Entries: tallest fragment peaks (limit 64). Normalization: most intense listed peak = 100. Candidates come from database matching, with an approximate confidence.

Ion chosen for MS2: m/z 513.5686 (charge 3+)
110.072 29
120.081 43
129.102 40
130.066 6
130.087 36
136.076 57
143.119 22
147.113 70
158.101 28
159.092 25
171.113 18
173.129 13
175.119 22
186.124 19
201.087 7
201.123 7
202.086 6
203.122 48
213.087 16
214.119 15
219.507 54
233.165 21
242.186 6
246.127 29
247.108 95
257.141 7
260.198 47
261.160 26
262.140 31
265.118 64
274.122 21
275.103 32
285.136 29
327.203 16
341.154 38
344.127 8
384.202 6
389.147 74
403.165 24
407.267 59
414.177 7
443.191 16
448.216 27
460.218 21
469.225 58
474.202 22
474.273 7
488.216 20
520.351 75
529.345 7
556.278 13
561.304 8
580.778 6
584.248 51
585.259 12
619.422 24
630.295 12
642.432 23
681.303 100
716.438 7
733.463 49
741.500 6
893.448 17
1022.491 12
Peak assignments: 175.119 (y(1) +R) | 469.225 (y(3) +MY) | 584.248 (y(4) +D) | 681.303 (y(5) +P) | 341.154 (y(5)^2) | 274.122 (b(2) +C[Carbamidomethyl]L) | 403.165 (b(3) +E) | 474.202 (b(4) +A) | 630.295 (b(6) +VG) | 246.127 (a(2)) | 344.127 (int. PDM) | 136.076 (imm(Y))
Peptide: C[Carbamidomethyl]LEAVGLDPDMYR, very strong, 99%
Molecular formula: C65H103N17O22S2
Calculated mass: 1537.6905 Da
Share of listed intensity explained: 24%
From protein: Isoform 11e of Myosin heavy chain, muscle (Mhc, P05661-13)
Protein's organism: Drosophila melanogaster
Order not shown by the fragments: C1-L2, V5-G6, L7-D8, M11-Y12
Further peaks fit a co-eluting peptide: MVFHEGQFLWDK (3+), giving 147.113 (y(1)) | 262.140 (y(2)) | 448.216 (y(3)) | 561.304 (y(4)) | 893.448 (y(7)) | 1022.491 (y(8))

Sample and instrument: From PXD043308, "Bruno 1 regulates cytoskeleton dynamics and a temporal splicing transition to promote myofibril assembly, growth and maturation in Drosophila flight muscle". Sampled organism(s): Drosophila melanogaster. Protease for the digest: trypsin. The measurements used Q Exactive HF as the mass spectrometer and HCD for fragmentation.